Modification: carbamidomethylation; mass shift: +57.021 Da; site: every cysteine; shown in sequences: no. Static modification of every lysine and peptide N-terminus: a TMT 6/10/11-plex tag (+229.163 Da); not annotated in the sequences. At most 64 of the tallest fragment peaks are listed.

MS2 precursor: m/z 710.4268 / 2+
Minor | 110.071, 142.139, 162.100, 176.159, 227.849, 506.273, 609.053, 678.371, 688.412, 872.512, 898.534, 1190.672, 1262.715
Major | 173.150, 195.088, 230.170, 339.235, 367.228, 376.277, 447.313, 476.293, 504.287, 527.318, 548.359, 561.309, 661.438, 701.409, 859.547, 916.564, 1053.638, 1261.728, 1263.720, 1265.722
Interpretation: HHGPTITAK (confidence 99%)
Formula: C58[13C]8H108N16[15N]2O16; Monoisotopic mass: 1418.8400 Da; Precursor error: -0.7 ppm; Intensity explained: 76%; Bond coverage: 7 of 8; Order taken from the database: P4-T5
Fragment assignments:
m/z 376.277: y1
m/z 447.313: y2
m/z 548.359: y3
m/z 661.438: y4
m/z 859.547: y6
m/z 916.564: y7
m/z 1053.638: y8
m/z 527.318: y8^2
m/z 367.228: b1
m/z 504.287: b2
m/z 561.309: b3
m/z 339.235: a1
m/z 476.293: a2
m/z 195.088: HG internal
m/z 110.071: imm H
m/z 230.170: cleaved tag

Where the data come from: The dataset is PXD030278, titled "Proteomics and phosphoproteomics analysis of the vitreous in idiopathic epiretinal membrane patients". Organism of origin: Homo sapiens. Protease used: trypsin. Peptides were fragmented with HCD and the spectra were recorded on Orbitrap Exploris 480.